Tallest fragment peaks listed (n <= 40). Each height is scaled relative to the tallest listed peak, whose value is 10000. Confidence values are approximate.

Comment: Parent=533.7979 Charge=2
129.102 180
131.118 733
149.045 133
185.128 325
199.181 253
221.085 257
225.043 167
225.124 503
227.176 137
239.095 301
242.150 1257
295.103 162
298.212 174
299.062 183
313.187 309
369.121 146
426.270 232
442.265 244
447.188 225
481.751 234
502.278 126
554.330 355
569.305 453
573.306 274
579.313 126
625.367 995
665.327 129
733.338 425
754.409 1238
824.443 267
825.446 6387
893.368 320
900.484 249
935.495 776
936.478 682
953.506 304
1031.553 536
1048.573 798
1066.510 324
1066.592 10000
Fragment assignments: y(1) = 185.128, b(2)-NH3 = 225.124, b(2) = 242.150, y(2) = 298.212, b(3) = 313.187, y(3) = 426.270, y(4) = 554.330, y(5) = 625.367, y(6) = 754.409, y(7) = 825.446, y(8)-H2O = 935.495, y(8)-NH3 = 936.478, y(8) = 953.506, prec = 1066.592
Proposed peptides:
  LQAEAQQLR[+10.0083] (0.99)
Modified residues: a heavy SILAC label on R9 | Molecular formula: C38[13C]6H77N11[15N]4O15 | Theoretical neutral mass: 1065.5806 Da | Explained intensity: 76% | Backbone bonds with an ion: 8 of 8 | Protein: Hsp90 co-chaperone Cdc37 (CDC37, Q16543) | Observed mass: 1065.581 Da | Residues the ladder does not order: none

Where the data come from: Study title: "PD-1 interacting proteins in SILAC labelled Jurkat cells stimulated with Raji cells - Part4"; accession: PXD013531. Sample source (organism): Homo sapiens. Experimental condition: strain: Jurkat T cells with heavy-labelled Raji B cells; material: PD-1-OST affinity-purified complexes from cell lysate; extract: Strep-Tactin affinity purification. The digesting enzyme was trypsin. Acquisition instrument: Orbitrap Fusion Lumos. The peak lists were processed by MaxQuant, which moves fragments of known charge to their 1+ m/z.